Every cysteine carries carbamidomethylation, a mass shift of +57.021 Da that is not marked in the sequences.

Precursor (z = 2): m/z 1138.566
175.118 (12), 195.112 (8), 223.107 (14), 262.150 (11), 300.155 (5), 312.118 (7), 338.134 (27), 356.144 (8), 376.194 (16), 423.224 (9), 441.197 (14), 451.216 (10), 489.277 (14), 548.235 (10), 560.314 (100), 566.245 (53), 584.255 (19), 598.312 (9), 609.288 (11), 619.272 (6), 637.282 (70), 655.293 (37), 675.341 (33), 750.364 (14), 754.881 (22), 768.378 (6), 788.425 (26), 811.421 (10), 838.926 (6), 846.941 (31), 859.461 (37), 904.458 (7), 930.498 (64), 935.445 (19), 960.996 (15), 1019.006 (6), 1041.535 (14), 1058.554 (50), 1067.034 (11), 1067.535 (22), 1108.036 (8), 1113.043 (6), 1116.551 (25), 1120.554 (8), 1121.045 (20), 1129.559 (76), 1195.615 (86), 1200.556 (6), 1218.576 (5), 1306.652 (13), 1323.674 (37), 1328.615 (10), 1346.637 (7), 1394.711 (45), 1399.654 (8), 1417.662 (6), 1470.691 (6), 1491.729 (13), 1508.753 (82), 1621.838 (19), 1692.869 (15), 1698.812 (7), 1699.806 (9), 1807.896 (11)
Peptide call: [Acetyl]-TPDLDAINAQHQAALDALNSR
Confidence: fair, 75%
Also possible: another sequence or form [speculative, 25%]
Measured neutral mass: 2275.117 Da
Matched peaks:
y5 560.314
y11 1195.615
y14 1508.753
precursor-H2O++ 1129.559
b6-H2O 637.282
y9 930.498
b5-H2O 566.245
y10 1058.554
y13 1394.711
y12 1323.674
b6 655.293
y8 859.461
y6 675.341
y16++ 846.941
b3-H2O 338.134
y7 788.425
y20++ M+1 1067.535
y14++ 754.881
b9-H2O 935.445
y15 1621.838
b5 584.255
y3 376.194
y16 1692.869
y18++ 960.996
b7-H2O 750.364
PDLD internal 441.197
y4 489.277
b2-H2O 223.107
y10-NH3 1041.535
y14-NH3 1491.729
y12-NH3 1306.652
y1 175.118
y20++ 1067.034
y2 262.150
y17 1807.896
y15++ 811.421
b4-H2O 451.216
b12-H2O 1328.615
b16-H2O M+1 1699.806
y11++ 598.312
b13-H2O 1399.654
b3 356.144
b16-H2O 1698.812
b12 1346.637
y17++ 904.458
b7 768.378
b14-H2O 1470.691
b13 1417.662
b11-H2O 1200.556
LDA internal 300.155
b11 1218.576

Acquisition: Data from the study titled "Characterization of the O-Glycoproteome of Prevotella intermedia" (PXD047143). Species: Prevotella intermedia ATCC 25611 = DSM 20706. Recorded for this sample: strain: ATCC 25611. Enzymatic digestion was performed using trypsin. Mass spectrometer: Orbitrap Fusion Lumos.